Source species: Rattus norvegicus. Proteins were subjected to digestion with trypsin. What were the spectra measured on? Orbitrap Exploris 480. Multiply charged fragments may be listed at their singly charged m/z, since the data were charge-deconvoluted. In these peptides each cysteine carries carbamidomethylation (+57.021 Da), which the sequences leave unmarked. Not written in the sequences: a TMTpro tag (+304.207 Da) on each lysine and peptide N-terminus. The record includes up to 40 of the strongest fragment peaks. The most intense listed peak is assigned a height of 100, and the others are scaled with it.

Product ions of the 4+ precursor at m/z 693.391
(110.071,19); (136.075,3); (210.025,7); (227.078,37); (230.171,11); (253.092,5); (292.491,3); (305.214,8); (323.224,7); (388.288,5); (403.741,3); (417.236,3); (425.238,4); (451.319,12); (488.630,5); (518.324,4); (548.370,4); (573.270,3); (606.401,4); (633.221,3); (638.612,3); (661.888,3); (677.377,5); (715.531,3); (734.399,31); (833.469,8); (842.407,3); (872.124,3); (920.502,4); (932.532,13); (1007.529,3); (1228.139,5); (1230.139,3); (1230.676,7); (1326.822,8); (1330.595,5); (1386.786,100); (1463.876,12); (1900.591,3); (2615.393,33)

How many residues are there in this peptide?
17 amino acid residues.

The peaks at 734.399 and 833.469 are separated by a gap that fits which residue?
A difference of 99.070 is observed; it matches valine (V), residue mass 99.068.

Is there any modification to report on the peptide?
The answer is no.

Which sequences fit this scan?
NVTDVVNTCHDAGISKK
Confidence: confident

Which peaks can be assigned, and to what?
| m/z | ion |
|---|---|
| 110.071 | H immonium |
| 305.214 | intact tag |
| 451.319 | y1 |
| 488.630 | y8 3+ |
| 518.324 | b2 |
| 606.401 | y6 2+ |
| 734.399 | b4 |
| 833.469 | b5 |
| 932.532 | b6 |
| 1326.822 | y7 |
| 1463.876 | y8 |

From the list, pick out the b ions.
b2, b4, b5 and b6.

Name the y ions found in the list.
y1, y6, y7 and y8.